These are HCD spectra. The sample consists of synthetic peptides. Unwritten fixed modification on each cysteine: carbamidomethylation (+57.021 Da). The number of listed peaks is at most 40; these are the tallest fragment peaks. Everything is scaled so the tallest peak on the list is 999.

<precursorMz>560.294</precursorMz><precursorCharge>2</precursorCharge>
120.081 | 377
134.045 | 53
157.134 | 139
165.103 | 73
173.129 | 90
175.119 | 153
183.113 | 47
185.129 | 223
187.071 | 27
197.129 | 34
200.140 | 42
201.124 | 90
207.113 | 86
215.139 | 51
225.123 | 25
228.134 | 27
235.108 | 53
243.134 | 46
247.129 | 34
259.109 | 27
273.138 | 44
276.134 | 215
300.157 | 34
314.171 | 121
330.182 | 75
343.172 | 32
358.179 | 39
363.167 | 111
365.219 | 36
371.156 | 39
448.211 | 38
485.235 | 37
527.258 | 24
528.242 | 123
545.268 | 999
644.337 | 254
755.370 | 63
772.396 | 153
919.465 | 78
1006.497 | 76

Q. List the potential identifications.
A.
1. LSFQVPGSER (99%)

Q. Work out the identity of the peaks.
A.
imm. F 120.081
a2 173.129
y1 175.119
b2-H2O 183.113
int VP 197.129
int QV-CO 200.140
b2 201.124
int SF-CO 207.113
int QV 228.134
int SF 235.108
y5²⁺ 273.138
int FQ 276.134
b3-H2O 330.182
int SFQ 363.167
int PGSE 371.156
y4 448.211
y5-H2O 527.258
y5-NH3 528.242
y5 545.268
y6 644.337
y7-NH3 755.370
y7 772.396
y8 919.465
y9 1006.497

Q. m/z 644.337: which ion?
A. m/z 644.337 corresponds to y6, i.e. the last 6 residues (VPGSER), charge 1+.

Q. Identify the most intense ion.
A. The ion y5 gives the peak at m/z 545.268; it corresponds to the last 5 residues (PGSER), charge 1+.

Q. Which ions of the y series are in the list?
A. y1, y4, y5, y6, y7, y8 and y9.

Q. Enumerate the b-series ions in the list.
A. b2.